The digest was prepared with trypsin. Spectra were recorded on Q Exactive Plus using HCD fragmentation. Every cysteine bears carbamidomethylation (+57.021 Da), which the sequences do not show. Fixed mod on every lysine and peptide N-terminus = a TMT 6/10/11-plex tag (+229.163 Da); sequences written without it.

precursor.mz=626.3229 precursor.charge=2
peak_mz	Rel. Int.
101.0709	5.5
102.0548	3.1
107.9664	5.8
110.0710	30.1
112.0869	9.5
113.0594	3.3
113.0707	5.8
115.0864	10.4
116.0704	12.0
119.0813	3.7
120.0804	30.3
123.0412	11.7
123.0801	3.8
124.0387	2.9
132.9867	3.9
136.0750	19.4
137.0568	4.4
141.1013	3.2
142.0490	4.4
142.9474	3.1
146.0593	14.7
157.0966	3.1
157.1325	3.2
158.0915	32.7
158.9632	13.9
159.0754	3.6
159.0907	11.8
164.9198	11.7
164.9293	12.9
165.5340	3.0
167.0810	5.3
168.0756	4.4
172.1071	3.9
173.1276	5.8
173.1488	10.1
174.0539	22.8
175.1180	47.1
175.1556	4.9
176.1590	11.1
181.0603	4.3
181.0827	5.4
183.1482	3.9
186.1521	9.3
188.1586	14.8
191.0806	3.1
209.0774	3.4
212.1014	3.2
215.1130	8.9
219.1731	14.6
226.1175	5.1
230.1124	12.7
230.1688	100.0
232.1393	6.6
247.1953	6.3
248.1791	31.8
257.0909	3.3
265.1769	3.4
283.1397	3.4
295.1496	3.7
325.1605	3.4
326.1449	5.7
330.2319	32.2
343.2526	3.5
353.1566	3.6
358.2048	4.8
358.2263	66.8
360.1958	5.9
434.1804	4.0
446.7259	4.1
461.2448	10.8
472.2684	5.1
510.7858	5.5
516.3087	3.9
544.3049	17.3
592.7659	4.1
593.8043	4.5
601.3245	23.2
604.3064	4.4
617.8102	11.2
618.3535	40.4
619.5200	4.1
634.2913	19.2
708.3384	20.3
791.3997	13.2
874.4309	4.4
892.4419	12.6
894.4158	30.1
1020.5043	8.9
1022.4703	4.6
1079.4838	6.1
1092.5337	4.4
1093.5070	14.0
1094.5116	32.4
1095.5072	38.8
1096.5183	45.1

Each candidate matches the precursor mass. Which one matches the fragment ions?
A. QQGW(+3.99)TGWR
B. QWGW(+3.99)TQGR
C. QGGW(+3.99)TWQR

B fits best. Matched b and y ions by option: 3 for A, 12 for B and 4 for C.

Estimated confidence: 90%
Identified fragments: {"imm(Q)": 101.0709, "imm(R-NH3)": 112.0869, "y1-NH3+": 158.0915, "imm(W)": 159.0907, "y1+": 175.1180, "y2-NH3+": 215.1130, "intact tag": 230.1688, "y2+": 232.1393, "a1+": 330.2319, "b1+": 358.2263, "y3+": 360.1958, "int(WGW(+3.99))": 434.1804, "y4+": 461.2448, "a2+": 516.3087, "b2+": 544.3049, "b3+": 601.3245, "p-NH3++": 617.8102, "y5-NH3+": 634.2913, "y6+": 708.3384, "b4+": 791.3997, "b5-H2O+": 874.4309, "b5+": 892.4419, "y7+": 894.4158, "b6+": 1020.5043}